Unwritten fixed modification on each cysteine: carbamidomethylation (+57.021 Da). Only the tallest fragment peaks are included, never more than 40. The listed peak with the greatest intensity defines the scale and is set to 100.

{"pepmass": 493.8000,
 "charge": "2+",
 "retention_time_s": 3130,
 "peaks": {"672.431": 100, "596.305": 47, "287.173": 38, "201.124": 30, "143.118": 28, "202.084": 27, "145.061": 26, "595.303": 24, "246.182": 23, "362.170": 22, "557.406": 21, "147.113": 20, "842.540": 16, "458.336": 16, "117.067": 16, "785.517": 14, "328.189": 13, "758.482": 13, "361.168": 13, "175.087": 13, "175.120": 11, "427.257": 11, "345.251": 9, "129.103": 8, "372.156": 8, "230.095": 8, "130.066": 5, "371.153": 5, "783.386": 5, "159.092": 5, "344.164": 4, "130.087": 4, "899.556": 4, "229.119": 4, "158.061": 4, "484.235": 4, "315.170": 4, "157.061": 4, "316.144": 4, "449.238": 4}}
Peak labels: y(1) = 147.113; y(2) = 246.182; y(3) = 345.251; y(4) = 458.336; y(5) = 557.406; y(6) = 672.431; y(7) = 785.517; y(8) = 842.540; y(9) = 899.556; b(2) = 145.061; b(3) = 202.084; b(4) = 315.170; y(1)-H2O = 129.103; y(1)-NH3 = 130.087; a(2) = 117.067; a(4) = 287.173; internal ID-CO = 201.124; internal ID = 229.119; internal IDV = 328.189; internal DVLV = 427.257
Hits:
1. SGGIDVLVVK | 99%
Calculated mass: 985.5808 Da
Precursor error: +4.7 ppm
Share of listed intensity explained: 64%
Bonds covered: 9 of 9
Protein: Phosphatidate phosphatase LPIN3 (LPIN3, Q9BQK8)
Protein's organism: Homo sapiens
Precursor neutral mass: 985.585 Da

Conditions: Sampled organism(s): Homo sapiens. Fragmented by HCD.